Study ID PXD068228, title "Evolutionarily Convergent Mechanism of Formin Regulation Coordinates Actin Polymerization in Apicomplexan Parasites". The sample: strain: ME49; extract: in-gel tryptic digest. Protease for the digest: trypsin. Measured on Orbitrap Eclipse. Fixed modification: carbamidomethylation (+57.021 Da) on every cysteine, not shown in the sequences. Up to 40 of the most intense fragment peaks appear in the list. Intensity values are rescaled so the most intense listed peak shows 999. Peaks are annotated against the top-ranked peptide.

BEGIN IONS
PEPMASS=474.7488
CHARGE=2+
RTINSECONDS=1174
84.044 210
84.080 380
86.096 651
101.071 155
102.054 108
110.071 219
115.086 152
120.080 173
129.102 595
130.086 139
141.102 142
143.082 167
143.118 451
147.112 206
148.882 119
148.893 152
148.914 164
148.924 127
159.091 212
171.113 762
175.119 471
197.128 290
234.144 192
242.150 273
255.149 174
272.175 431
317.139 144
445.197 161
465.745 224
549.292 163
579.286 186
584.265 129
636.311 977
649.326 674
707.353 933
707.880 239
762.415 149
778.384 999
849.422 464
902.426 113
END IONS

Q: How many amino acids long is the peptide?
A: The peptide has 10 residues.

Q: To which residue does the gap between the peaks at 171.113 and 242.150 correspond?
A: Difference 71.037, in line with alanine (A) (residue mass 71.037).

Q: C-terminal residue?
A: That is arginine (R).

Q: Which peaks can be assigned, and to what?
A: y1 +R (175.119), y5 (579.286), y6 +G (636.311), y7 +A (707.353), y8 +A (778.384), y9 +A (849.422), b2 +VA (171.113), b3 +A (242.150), a2 (143.118), p-H2O²⁺ (465.745), internal-AA-CO (115.086), internal-AA (143.082), immonium E-H2O (84.044), immonium E (102.054), immonium F (120.080)

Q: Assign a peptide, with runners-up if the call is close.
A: VAAAGGAFER, very high

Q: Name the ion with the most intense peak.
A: The ion y8 gives the peak at m/z 778.384; it corresponds to the last 8 residues (AAGGAFER), charge 1+.